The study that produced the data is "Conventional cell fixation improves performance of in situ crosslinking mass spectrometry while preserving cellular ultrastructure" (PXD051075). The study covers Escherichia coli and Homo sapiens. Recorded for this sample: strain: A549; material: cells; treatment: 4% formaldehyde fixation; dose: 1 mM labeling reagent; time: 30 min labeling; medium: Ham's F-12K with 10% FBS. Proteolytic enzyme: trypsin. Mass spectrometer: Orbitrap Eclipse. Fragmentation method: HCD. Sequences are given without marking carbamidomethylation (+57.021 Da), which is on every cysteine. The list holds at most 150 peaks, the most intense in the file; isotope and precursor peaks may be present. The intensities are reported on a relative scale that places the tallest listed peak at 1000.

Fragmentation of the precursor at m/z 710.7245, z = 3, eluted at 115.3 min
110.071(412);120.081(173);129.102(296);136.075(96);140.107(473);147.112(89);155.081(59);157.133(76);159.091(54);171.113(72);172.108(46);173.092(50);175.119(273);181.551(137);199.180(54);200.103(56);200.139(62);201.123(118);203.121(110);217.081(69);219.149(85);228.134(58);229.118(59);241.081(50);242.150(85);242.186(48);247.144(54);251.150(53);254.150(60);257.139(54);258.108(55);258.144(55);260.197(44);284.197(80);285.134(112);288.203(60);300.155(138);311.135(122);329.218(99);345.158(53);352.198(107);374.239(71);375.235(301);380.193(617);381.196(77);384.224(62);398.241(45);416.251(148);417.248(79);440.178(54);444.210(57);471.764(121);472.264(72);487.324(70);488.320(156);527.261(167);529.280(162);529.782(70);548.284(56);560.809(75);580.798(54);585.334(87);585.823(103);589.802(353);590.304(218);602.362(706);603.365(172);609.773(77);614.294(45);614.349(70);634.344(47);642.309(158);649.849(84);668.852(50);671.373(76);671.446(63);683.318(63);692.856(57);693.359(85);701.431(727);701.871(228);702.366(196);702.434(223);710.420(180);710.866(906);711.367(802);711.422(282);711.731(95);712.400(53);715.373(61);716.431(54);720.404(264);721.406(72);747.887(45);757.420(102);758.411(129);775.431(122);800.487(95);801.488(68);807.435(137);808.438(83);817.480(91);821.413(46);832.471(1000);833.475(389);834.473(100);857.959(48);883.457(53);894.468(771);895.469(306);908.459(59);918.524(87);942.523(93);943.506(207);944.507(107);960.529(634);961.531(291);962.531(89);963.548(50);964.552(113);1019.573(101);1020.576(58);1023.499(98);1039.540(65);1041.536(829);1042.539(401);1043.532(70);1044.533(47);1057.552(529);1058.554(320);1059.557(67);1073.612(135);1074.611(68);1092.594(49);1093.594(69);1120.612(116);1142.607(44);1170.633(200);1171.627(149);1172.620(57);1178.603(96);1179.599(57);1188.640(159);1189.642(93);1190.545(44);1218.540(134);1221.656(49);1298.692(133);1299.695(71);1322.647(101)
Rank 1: KISSPTGSK(+56.03)DLQMVNISLR (0.90)
Elemental formula: C91H160N26O30S
Mass error: +0.1 ppm
Explained intensity: 42%
Bonds covered: 16 of 18
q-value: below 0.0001
Protein match: Prohibitin-2 (PHB2, Q99623)
Neutral mass: 2129.152 Da
Order not fixed by the main ion series: K1-I2, P5-T6
Marked peaks: 175.119 = y1; 200.139 = internal-NI-CO; 201.123 = internal-IS; 228.134 = internal-NI; 229.118 = internal-DL; 242.150 = internal-LQ; 242.186 = b2; 288.203 = y2; 300.155 = internal-K(+56.03)D; 329.218 = b3; 345.158 = internal-MVN; 375.235 = y3; 398.241 = b4-H2O; 416.251 = b4; 444.210 = internal-GSK(+56.03)D; 471.764 = b9 2+; 472.264 = b9 2+ isotope; 488.320 = y4; 529.280 = b10 2+; 529.782 = b10 2+ isotope; 585.334 = y5-NH3; 585.823 = b11 2+; 602.362 = y5; 603.365 = y5 isotope; 614.349 = b6; 642.309 = internal-PTGSK(+56.03)D; 649.849 = b12 2+; 671.373 = b7; 701.431 = y6; 702.434 = y6 isotope; 715.373 = b13 2+; 758.411 = b8; 832.471 = y7; 833.475 = y7 isotope; 834.473 = y7 2nd isotope; 857.959 = y15 2+; 942.523 = b9; 943.506 = y8-NH3; 944.507 = y8-NH3 isotope; 960.529 = y8; 961.531 = y8 isotope; 962.531 = y8 2nd isotope; 1039.540 = b10-H2O; 1057.552 = b10; 1058.554 = b10 isotope; 1059.557 = b10 2nd isotope; 1073.612 = y9; 1074.611 = y9 isotope; 1170.633 = b11; 1171.627 = b11 isotope; 1172.620 = b11 2nd isotope; 1188.640 = y10; 1189.642 = y10 isotope; 1298.692 = b12; 1299.695 = b12 isotope